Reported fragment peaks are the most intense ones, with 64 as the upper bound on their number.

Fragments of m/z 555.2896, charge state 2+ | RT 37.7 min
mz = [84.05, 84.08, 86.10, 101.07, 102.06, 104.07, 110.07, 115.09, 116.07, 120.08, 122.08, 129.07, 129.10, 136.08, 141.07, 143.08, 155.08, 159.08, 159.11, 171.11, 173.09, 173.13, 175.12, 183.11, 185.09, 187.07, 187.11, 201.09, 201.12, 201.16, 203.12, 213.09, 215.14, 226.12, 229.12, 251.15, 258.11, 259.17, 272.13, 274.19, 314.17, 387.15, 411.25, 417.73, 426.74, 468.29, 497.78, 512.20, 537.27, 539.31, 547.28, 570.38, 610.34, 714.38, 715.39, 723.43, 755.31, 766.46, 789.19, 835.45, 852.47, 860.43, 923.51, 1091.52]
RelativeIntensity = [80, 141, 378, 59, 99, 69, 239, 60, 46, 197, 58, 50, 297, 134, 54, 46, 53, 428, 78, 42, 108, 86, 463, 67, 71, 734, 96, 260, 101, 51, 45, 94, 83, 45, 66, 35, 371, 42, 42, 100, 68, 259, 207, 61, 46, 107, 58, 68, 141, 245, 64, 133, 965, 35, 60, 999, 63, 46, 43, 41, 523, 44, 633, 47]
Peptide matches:
#1 DAAELAQHVR (confidence 99%)
Chemical formula: C46H76N16O16
Calculated monoisotopic mass: 1108.5625 Da
Precursor error: +1.9 ppm
Cleavages seen: 9 of 9
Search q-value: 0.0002
From protein: Zinc finger protein 580 (ZNF580, Q9UK33)
Location: 161-170
Species: Homo sapiens
Residues whose order the peaks leave open: none
Labelled peaks:
ion	m/z
E-H2O immonium	84.05
L/I immonium	86.10
Q immonium	101.07
E immonium	102.06
H immonium	110.07
int AA-CO	115.09
int AA	143.08
a2	159.08
int AE-CO	173.09
y1	175.12
b2	187.07
int AE	201.09
b3	258.11
int AAE	272.13
y2	274.19
int AEL	314.17
b4	387.15
y3	411.25
y7-H2O++	417.73
y7++	426.74
y9++	497.78
y4	539.31
y5	610.34
y6	723.43
y7-NH3	835.45
y7	852.47
y8	923.51

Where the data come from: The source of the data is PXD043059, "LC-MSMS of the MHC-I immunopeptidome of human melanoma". Sample source (organism): Homo sapiens. Recorded for this sample: extract: MHC class I immunoprecipitated peptides. No protease step here; the peptides were measured undigested. Mass spectrometer used: orbitrap.